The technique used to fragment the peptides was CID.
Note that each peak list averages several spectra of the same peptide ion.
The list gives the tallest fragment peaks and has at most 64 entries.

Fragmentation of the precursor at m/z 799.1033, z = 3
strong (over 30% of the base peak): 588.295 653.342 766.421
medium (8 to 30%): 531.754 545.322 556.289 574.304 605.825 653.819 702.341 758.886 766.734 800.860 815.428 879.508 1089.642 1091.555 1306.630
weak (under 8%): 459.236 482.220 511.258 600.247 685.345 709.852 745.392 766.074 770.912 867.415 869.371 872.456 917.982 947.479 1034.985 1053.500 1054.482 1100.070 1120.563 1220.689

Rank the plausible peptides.
VPQLDVASHDIMPILLPPFHR (confident, 99%)

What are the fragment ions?
459.236  y3
556.289  y4
653.342  y5
766.421  y6
879.508  y7
1089.642  y9
545.322  y9²⁺
1220.689  y10
872.456  y15²⁺
1100.070  y19²⁺
766.074  y20³⁺
947.479  b9
531.754  b10²⁺
588.295  b11²⁺
1306.630  b12
653.819  b12²⁺
702.341  b13²⁺
758.886  b14²⁺
815.428  b15²⁺
1091.555  y19-NH3²⁺